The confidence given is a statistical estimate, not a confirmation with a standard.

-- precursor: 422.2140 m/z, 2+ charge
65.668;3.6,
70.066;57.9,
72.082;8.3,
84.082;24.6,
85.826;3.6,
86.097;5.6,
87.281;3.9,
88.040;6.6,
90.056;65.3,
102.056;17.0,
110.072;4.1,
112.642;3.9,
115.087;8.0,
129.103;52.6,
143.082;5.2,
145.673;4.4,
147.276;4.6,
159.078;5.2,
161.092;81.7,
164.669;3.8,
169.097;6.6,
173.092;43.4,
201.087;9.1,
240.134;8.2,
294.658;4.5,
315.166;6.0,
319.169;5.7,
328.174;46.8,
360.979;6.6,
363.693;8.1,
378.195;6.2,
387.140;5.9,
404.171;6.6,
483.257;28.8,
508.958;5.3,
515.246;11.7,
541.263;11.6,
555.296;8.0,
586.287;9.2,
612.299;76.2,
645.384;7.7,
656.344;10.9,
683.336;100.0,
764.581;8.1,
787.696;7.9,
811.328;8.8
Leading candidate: EKGEPAAAA, very likely
Formula: C35H58N10O14; Monoisotopic mass: 842.4134 Da; Bonds covered: 6 of 8; Observed mass: 842.413 Da; Order taken from the database: E1-K2, E4-P5
Ions assigned: 90.056 y1, 161.092 y2, 586.287 y7, 315.166 b3, 541.263 b5, 612.299 b6, 683.336 b7, 143.082 y2-H2O, 240.134 b2-H2O, 102.056 a1, 169.097 int(PA), 70.066 Imm-P, 84.082 Imm-K-NH3

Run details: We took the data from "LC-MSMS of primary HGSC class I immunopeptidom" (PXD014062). The sample was prepared from Homo sapiens. Recorded for this sample: material: ovarian tumor tissue; clinical group: high-grade serous ovarian carcinoma; extract: MHC class I immunoprecipitated peptides (W6/32). Protease: none. Instrument of acquisition: Q Exactive HF.